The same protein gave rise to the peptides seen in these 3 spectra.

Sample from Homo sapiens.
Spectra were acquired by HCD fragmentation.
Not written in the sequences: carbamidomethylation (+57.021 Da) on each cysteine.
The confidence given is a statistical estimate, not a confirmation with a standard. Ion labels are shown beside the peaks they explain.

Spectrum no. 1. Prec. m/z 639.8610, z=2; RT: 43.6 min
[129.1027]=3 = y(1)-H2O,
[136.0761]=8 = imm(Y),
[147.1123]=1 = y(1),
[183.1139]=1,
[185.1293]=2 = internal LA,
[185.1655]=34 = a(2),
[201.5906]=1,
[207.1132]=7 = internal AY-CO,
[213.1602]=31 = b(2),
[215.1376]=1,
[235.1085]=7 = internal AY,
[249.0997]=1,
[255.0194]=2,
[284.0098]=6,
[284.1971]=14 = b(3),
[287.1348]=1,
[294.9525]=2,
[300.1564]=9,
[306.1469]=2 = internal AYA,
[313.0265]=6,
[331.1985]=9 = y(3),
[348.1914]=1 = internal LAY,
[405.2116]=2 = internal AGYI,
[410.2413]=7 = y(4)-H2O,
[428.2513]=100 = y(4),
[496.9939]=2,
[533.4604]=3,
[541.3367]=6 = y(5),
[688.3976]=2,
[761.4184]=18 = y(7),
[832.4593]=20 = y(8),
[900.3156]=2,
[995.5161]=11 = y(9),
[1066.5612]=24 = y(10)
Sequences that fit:
#1 VLAYAGYIPPSK [secure]

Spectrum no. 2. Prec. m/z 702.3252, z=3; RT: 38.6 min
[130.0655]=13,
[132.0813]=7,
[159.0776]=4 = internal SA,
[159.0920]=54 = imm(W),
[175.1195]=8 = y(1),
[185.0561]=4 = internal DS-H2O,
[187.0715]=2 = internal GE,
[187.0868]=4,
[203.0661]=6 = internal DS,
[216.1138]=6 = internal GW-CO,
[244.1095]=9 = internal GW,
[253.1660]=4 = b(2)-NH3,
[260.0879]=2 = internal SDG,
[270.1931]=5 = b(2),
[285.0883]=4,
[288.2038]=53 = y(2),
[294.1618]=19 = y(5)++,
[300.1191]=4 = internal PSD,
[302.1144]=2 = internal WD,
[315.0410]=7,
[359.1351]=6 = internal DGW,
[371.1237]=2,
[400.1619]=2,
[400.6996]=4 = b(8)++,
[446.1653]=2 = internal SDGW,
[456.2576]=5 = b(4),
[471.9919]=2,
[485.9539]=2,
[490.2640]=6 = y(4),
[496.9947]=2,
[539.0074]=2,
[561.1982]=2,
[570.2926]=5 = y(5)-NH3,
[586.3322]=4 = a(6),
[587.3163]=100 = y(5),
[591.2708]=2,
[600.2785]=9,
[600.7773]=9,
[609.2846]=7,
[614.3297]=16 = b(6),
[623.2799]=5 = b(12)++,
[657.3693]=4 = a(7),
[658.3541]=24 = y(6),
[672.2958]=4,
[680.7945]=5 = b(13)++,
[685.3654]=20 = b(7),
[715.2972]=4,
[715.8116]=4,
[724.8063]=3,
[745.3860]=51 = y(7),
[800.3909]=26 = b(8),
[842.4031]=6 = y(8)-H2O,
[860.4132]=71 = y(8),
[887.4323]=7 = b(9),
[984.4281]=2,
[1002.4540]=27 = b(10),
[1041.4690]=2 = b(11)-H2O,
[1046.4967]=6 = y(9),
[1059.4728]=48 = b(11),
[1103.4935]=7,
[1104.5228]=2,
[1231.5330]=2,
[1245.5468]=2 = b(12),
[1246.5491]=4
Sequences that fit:
#1 LRGESAADSDGWDSAPSDLR [secure]

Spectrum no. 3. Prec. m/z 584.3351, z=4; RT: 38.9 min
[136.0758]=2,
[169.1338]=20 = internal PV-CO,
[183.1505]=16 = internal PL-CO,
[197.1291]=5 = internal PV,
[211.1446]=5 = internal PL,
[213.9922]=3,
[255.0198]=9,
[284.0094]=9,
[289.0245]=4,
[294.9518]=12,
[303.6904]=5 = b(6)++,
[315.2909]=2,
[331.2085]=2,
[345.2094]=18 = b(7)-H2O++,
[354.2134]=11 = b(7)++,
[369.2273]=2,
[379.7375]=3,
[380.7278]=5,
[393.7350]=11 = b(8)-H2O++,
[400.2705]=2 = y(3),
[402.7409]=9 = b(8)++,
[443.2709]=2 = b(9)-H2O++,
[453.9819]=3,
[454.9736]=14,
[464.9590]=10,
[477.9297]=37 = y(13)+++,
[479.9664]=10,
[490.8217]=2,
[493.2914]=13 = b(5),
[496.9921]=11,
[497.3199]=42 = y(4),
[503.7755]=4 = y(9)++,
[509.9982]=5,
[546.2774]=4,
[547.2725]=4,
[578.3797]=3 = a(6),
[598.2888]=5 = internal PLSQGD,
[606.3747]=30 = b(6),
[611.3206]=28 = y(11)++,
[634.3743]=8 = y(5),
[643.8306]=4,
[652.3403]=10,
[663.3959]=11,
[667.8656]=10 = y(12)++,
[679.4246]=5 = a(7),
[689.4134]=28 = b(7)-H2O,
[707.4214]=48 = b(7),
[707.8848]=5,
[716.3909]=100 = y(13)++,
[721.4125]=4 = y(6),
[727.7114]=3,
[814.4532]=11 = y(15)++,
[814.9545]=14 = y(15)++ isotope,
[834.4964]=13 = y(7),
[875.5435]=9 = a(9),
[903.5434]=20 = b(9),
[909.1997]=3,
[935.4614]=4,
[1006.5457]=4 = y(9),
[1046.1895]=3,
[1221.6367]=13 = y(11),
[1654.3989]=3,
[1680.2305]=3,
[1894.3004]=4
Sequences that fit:
#1 RPPAALTPVPLSQGDLSHPPRK [secure]

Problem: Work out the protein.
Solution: PHD finger protein 23 (PHF23, Q9BUL5).

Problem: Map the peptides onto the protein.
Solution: VLAYAGYIPPSK (41-52), LRGESAADSDGWDSAPSDLR (66-85), RPPAALTPVPLSQGDLSHPPRK (159-180).

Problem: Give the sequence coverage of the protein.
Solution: Residues covered: 54; residues in the protein: 403; coverage: 13%.